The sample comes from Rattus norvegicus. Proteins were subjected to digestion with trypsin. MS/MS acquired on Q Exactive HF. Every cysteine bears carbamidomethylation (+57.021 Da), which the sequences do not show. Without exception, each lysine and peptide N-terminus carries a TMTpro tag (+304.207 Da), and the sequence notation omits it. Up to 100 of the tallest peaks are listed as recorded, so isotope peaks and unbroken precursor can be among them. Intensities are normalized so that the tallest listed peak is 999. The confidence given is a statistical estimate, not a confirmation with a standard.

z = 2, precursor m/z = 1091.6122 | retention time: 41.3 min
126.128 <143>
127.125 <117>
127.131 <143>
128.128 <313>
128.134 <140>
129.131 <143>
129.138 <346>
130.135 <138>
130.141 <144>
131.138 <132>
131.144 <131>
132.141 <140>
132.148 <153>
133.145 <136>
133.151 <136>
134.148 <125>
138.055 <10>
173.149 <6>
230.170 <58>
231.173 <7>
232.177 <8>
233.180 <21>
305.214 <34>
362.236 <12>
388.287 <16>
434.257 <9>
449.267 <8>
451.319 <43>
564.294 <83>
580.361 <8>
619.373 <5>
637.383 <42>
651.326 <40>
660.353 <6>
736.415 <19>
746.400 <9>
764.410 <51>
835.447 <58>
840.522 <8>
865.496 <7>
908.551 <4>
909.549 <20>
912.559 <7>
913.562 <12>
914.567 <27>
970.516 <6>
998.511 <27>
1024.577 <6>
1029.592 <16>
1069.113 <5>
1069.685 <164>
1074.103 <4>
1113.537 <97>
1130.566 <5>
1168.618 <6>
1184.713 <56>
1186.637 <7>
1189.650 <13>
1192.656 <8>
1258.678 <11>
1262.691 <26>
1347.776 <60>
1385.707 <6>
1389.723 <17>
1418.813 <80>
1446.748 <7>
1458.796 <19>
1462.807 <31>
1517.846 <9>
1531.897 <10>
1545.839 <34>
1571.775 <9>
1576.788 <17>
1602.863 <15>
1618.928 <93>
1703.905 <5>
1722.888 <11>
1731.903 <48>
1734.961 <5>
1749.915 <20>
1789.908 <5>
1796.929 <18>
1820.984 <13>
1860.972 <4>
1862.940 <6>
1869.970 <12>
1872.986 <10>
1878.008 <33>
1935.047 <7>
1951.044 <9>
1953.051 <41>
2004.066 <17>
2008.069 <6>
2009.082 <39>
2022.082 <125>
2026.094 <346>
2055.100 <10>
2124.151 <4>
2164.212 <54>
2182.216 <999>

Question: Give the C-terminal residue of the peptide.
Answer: The residue is lysine (K).

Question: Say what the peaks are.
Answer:
m/z 126.128: tag reporter
m/z 127.125: tag reporter
m/z 127.131: tag reporter
m/z 128.128: tag reporter
m/z 128.134: tag reporter
m/z 129.131: tag reporter
m/z 129.138: tag reporter
m/z 130.135: tag reporter
m/z 130.141: tag reporter
m/z 131.138: tag reporter
m/z 131.144: tag reporter
m/z 132.141: tag reporter
m/z 132.148: tag reporter
m/z 133.145: tag reporter
m/z 133.151: tag reporter
m/z 134.148: tag reporter
m/z 305.214: cleaved tag
m/z 362.236: b1
m/z 449.267: b2
m/z 451.319: y1
m/z 564.294: b3
m/z 580.361: y2
m/z 619.373: y3-18
m/z 637.383: y3
m/z 651.326: b4
m/z 736.415: a5
m/z 746.400: b5-18
m/z 764.410: b5
m/z 835.447: b6
m/z 970.516: a7
m/z 998.511: b7
m/z 1069.685: y4
m/z 1113.537: b8
m/z 1184.713: y5
m/z 1347.776: y6
m/z 1418.813: y7
m/z 1517.846: a9
m/z 1531.897: y8
m/z 1545.839: b9
m/z 1602.863: b10
m/z 1618.928: y9
m/z 1703.905: a11
m/z 1731.903: b11
m/z 1820.984: y11
m/z 2182.216: precursor

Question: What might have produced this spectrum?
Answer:
1. GSDSIAYDKGEK 99%

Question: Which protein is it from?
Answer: Alpha-adducin (Add1, Q63028), residues 132 to 143.

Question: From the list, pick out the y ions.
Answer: y1, y2, y3, y4, y5, y6, y7, y8, y9 and y11.

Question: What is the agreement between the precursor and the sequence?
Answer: Theory gives m/z 1091.6122; the error is then 0.0 ppm.

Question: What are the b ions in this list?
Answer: b1, b2, b3, b4, b5, b6, b7, b8, b9, b10 and b11.